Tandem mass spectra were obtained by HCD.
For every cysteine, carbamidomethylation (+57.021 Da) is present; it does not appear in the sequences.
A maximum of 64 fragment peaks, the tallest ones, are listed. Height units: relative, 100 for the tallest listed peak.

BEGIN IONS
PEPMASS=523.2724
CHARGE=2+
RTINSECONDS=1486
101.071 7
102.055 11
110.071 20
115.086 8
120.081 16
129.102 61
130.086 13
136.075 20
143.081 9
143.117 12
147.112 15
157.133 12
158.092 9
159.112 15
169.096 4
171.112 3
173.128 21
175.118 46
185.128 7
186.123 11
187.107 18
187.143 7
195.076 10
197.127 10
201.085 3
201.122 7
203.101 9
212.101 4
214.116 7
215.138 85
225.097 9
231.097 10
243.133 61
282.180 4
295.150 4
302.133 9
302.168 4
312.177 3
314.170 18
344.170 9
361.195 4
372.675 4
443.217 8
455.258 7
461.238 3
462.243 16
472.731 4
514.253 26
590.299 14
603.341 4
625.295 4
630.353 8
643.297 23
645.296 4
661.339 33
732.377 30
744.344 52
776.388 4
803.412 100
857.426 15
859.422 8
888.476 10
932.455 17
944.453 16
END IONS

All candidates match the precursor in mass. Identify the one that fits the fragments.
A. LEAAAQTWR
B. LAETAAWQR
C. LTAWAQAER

(A)
b and y ion matches: 10 for A, 5 for B and 3 for C.

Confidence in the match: 99%
What each peak is: 803.41: y7, 215.14: a2, 243.13: b2, 175.12: y1, 661.34: y5, 732.38: y6, 314.17: b3, 932.46: y8, 462.24: y3, 590.30: y4, 102.06: immonium E, 158.09: y1-NH3, 344.17: y2-NH3, 143.08: int(AA), 115.09: int(AA-CO), 101.07: immonium Q, 214.12: int(AAA), 361.20: y2, 201.09: int(EA)